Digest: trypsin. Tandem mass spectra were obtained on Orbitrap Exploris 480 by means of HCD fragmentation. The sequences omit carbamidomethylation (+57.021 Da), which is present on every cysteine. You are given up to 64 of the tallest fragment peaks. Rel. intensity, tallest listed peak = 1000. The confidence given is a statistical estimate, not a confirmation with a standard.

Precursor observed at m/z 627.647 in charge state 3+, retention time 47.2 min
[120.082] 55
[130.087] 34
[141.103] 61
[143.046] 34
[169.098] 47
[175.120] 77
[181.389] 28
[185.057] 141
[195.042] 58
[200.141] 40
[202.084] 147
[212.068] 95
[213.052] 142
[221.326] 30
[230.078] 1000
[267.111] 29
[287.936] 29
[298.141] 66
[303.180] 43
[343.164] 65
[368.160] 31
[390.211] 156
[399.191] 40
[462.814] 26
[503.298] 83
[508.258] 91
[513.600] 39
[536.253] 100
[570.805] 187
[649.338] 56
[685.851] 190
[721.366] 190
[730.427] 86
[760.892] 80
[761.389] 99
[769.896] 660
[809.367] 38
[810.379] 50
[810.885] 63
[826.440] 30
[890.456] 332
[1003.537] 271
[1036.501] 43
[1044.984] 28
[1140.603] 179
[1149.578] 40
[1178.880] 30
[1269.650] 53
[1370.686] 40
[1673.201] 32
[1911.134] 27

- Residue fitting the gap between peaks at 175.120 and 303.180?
  They sit 128.060 apart, and that matches glutamine (Q) (residue mass 128.059).

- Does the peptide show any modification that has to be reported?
  Nope.

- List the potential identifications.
  1. DNLPATEHLCNLLSQR: firm, 99%

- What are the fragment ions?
  - y1 +R, 175.120
- y2 +Q, 303.180
- y3 +S, 390.211
- y4 +L, 503.298
- y6 +NL, 730.427
- y7 +C, 890.456
- y8 +L, 1003.537
- y9 +H, 1140.603
- y9 2+, 570.805
- y10 +E, 1269.650
- y11 +T, 1370.686
- y11 2+, 685.851
- y12 2+ +A, 721.366
- y13 2+ +P, 769.896
- y13 3+, 513.600
- y14 2+ +L, 826.440
- b2 +DN, 230.078
- b3 +L, 343.164
- y13-H2O 2+, 760.892
- y13-NH3 2+, 761.389
- b2-H2O, 212.068
- b2-NH3, 213.052
- a2, 202.084
- int(PA-CO), 141.103
- int(PA), 169.098
- int(EH), 267.111
- int(TEH), 368.160
- int(PATE), 399.191
- int(PATEH), 536.253
- int(PATEHL), 649.338